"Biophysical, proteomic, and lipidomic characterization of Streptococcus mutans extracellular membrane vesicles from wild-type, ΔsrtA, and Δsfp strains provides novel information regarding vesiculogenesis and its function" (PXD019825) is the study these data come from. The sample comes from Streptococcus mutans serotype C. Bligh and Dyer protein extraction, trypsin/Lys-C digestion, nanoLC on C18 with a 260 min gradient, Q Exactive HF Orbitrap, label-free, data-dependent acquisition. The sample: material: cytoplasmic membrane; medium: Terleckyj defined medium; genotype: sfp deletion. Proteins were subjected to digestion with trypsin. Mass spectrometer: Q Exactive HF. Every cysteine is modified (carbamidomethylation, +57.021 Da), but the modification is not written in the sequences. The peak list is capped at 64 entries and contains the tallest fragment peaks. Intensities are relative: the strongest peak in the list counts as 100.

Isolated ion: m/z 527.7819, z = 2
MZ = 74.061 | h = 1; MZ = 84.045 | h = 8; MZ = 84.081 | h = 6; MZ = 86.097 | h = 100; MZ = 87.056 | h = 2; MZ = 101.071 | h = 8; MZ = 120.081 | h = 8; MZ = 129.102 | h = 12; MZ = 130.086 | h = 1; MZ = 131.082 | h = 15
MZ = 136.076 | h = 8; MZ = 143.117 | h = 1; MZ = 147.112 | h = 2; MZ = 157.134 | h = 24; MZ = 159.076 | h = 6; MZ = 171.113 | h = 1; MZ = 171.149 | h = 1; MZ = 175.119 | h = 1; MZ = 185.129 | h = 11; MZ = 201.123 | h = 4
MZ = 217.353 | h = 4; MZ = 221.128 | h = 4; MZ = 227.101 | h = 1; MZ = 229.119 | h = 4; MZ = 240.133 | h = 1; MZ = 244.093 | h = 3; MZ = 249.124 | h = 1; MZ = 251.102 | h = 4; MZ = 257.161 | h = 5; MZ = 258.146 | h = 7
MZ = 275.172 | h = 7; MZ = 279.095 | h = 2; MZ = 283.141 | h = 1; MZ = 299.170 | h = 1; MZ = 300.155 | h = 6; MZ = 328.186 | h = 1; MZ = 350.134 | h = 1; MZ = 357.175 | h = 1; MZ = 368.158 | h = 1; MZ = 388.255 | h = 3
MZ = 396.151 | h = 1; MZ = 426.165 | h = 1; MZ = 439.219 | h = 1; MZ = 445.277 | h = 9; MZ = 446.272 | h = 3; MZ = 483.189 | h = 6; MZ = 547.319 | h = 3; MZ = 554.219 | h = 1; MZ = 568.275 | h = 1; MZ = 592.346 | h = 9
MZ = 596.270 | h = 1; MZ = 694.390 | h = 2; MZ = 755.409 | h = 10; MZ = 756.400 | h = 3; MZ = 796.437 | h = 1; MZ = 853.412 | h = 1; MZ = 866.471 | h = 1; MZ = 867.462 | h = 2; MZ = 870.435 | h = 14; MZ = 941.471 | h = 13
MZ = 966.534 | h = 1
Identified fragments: 86.097 Imm-L/I, 157.134 a(2), 870.435 y(7), 941.471 y(8), 129.102 y(1)-H2O, 185.129 b(2), 755.409 y(6), 445.277 y(4), 592.346 y(5), 136.076 Imm-Y, 101.071 Imm-Q, 120.081 Imm-F, 84.045 Imm-Q-NH3, 258.146 y(2)-NH3, 275.172 y(2), 84.081 Imm-K-NH3, 300.155 b(3), 483.189 int DYFG, 257.161 y(2)-H2O, 251.102 int DY-CO, 388.255 y(3), 147.112 y(1), 279.095 int DY, 130.086 y(1)-NH3, 299.170 int GLQ, 426.165 int DYF, 143.117 int GL-CO, 350.134 int ADY, 171.113 int GL, 853.412 y(7)-NH3, 368.158 int YFG
Likeliest peptide: IADYFGLQK [0.99]
Modifications: none; Intensity explained: 79%; Measured neutral mass: 1053.549 Da; Order not shown by the fragments: none
Probably co-isolated: SAQDLVVATFTGNKK (3+, m/z 526.95): 159.076 b(2), 446.272 y(4), 547.319 y(5), 694.390 y(6), 866.471 y(8)